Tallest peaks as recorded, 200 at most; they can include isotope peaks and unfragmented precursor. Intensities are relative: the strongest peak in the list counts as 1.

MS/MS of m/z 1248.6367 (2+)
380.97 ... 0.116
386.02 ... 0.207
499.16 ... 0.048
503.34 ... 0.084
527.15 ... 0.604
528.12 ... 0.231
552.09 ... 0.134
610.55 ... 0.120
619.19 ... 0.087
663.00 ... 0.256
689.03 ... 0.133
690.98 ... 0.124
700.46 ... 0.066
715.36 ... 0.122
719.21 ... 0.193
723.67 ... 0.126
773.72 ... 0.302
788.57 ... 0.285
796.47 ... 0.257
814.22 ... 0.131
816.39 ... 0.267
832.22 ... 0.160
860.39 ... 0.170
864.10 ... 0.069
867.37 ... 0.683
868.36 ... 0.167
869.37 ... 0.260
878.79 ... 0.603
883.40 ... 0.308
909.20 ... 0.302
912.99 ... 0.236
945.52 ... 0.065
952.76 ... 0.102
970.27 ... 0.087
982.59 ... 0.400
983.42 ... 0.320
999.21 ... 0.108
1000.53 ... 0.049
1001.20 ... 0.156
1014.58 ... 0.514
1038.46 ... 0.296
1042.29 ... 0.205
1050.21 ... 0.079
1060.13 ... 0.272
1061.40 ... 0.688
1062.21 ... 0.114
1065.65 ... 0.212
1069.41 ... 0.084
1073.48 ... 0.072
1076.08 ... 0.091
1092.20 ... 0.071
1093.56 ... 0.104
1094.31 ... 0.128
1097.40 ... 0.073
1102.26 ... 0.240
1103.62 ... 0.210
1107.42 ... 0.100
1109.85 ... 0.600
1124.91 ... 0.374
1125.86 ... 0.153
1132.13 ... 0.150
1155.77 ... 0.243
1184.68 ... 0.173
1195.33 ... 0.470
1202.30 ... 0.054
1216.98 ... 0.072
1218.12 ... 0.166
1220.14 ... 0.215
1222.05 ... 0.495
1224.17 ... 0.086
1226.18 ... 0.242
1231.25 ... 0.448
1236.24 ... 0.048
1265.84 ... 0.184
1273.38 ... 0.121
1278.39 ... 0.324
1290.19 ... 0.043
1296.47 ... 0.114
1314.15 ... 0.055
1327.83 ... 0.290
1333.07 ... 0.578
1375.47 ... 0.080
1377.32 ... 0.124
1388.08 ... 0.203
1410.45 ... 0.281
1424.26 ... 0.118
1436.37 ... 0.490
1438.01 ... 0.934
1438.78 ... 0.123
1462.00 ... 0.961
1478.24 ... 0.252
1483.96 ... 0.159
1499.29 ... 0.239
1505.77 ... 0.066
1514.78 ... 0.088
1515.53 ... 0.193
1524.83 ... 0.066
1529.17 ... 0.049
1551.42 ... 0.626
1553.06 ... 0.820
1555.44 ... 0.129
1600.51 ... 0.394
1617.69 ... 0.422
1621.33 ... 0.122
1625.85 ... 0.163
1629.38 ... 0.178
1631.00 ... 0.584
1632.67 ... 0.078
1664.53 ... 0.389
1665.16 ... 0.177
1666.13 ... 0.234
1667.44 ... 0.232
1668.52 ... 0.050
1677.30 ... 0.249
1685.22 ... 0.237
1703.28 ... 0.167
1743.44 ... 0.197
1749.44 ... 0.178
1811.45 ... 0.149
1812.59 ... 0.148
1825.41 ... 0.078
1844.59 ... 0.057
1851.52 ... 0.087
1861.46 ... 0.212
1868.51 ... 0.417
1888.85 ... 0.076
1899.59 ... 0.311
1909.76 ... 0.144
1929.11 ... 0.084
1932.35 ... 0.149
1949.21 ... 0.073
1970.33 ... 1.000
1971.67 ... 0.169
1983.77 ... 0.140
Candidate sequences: {"TIATQLGM[+15.9949]LDPDEIDPSGVPLAAR": "90%"}
Mods: oxidation on M8
Formula: C107H178N28O38S
Mass error: +0.4 ppm
Intensity explained: 16%
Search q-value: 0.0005
Protein match: Peroxiredoxin (KP509_22G078700, A0A8T2S9W5)
Residues: 105-128
Species: Ceratopteris richardii
Peaks accounted for: 867.37 -> y9; 1551.42 -> y15; 527.15 -> y5; 1436.37 -> y14; 1868.51 -> y18; 982.59 -> y10 or y19-H2O^2; 1664.53 -> y16; 1060.13 -> b10; 528.12 -> y5 iso1; 1042.29 -> b10-H2O; 1629.38 -> b15; 868.36 -> y9 iso1; 832.22 -> b8; 814.22 -> b8-H2O; 945.52 -> b9

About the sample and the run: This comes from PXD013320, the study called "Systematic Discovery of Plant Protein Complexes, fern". The sample material stems from Ceratopteris richardii. Conditions of this sample: run type: fraction series; material: frond extract; extract: native extract, size exclusion chromatography. Digestion protease: trypsin. Mass spectrometer used: Orbitrap Fusion. Expect fragment mass errors of up to 0.5 m/z.